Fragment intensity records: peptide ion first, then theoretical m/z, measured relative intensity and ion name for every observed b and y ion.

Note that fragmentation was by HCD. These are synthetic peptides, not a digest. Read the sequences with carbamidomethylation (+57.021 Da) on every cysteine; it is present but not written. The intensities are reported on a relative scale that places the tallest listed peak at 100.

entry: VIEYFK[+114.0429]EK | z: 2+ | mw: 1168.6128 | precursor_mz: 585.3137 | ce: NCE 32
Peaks
1070.552;12 y_7
957.468;100 y_6
828.425;49 y_5
665.362;39 y_4
535.779;2 y_7²⁺
518.293;35 y_3
505.266;1 b_4
414.716;2 y_5²⁺
342.202;15 b_3
333.184;1 y_4²⁺
276.155;6 y_2
213.160;59 b_2
147.113;3 y_1

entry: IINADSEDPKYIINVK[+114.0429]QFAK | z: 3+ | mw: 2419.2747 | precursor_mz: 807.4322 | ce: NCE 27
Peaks
1562.905;9 y_12
1337.758;6 y_10
1246.595;5 b_11
1174.694;5 y_9
1154.103;12 y_19²⁺
1097.561;100 y_18²⁺
1061.610;11 y_8
1040.539;26 y_17²⁺
1005.021;25 y_16²⁺
948.526;16 y_7
947.507;16 y_15²⁺
903.991;5 y_14²⁺
858.384;4 b_8
839.470;3 y_13²⁺
834.483;6 y_6
781.956;40 y_12²⁺
743.357;2 b_7
735.415;11 y_5
493.277;4 y_4
412.255;4 b_4
365.218;4 y_3
341.218;11 b_3
227.175;23 b_2
218.150;3 y_2
147.113;5 y_1

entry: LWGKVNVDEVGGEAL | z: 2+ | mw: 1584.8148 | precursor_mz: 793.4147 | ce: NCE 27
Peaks
1454.727;11 b_14
1383.690;50 b_13
1286.659;78 y_13
1254.648;28 b_12
1197.626;28 b_11
1140.605;100 b_10
1041.536;78 b_9
912.494;22 b_8
797.467;67 b_7
736.873;11 y_14²⁺
727.867;33 b_14²⁺
698.398;22 b_6
692.349;50 b_13²⁺
627.828;28 b_12²⁺
599.317;17 b_11²⁺
584.355;39 b_5
570.806;28 b_10²⁺
545.293;22 y_6
521.272;33 b_9²⁺
485.287;22 b_4
446.225;33 y_5
389.203;17 y_4
332.182;11 y_3
300.171;78 b_2
203.139;89 y_2
132.102;39 y_1